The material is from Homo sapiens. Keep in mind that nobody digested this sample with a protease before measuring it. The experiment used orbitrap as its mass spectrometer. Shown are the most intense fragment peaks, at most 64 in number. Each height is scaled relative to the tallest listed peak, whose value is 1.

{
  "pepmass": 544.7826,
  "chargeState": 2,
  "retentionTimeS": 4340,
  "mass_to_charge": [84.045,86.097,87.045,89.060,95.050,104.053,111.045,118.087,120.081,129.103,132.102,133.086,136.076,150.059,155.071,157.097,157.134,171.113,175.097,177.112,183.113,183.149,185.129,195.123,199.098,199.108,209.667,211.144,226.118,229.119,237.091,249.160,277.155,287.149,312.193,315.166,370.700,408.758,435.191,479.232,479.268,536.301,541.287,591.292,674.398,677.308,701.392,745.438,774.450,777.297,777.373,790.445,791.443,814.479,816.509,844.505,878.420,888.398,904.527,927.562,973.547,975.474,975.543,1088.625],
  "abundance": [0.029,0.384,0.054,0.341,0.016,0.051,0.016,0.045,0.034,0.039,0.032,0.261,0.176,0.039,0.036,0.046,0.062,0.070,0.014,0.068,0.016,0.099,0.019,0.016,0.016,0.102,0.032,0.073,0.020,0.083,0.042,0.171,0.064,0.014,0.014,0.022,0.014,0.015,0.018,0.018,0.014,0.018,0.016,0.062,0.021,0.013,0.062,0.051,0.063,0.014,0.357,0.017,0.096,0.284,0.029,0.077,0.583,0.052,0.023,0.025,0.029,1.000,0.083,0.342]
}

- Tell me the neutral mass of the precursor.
  1087.551 Da, where the mass equals 2 times (m/z − 1.00728).

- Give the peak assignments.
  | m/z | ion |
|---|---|
| 150.059 | y1 +M |
| 237.091 | y2 +S |
| 435.191 | y4 +PT |
| 591.292 | y5 +R |
| 777.373 | y6 +W |
| 878.420 | y7 +T |
| 975.474 | y8 +P |
| 211.144 | b2 +LP |
| 312.193 | b3 +T |
| 479.232 | y8-18^2 |
| 183.149 | a2 |
| 171.113 | int(PT-28) |
| 199.108 | int(PT) |
| 541.287 | int(PTWR) |
| 86.097 | L/I immonium |
| 104.053 | M immonium |

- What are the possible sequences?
  LPTWRPTSM
Certainty: high, 99%

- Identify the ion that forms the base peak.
  Assignment for m/z 975.474: y8, i.e. the last 8 residues (PTWRPTSM), charge 1+.